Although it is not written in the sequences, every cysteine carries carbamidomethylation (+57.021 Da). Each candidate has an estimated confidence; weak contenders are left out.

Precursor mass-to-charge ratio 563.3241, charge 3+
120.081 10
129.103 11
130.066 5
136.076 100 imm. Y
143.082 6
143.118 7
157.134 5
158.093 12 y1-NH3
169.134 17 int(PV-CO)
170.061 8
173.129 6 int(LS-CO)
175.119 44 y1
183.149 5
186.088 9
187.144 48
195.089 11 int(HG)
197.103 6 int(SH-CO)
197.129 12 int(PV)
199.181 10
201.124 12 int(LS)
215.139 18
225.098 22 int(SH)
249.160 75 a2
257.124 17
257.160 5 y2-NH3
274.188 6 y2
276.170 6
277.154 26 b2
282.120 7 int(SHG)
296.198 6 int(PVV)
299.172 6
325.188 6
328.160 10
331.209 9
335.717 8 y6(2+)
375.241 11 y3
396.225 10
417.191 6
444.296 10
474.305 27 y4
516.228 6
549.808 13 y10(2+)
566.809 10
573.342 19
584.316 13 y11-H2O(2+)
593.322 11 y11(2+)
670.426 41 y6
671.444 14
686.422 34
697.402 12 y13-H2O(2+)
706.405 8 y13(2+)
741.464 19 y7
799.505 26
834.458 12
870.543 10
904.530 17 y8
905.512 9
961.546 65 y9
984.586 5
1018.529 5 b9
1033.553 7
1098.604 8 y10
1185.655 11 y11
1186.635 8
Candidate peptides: {"IYLLSHGYAPVVTVR": "99%"}
Modified residues: none
Monoisotopic mass: 1686.9457 Da
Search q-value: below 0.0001
Order taken from the database: I1-Y2, P10-V11
Probable second peptide in the scan: AANALLELGVR/2 at m/z 563.83, with b2 143.082, b3 257.124, b4 328.160, y3 331.209, y4 444.296, y6 686.422, y7 799.505, y8 870.543, y9 984.586

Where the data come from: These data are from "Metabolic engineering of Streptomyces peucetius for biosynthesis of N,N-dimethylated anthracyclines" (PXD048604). This sample is of Streptomyces peucetius subsp. caesius origin. Digestion of the proteins employed trypsin. Setup: Q Exactive HF, HCD.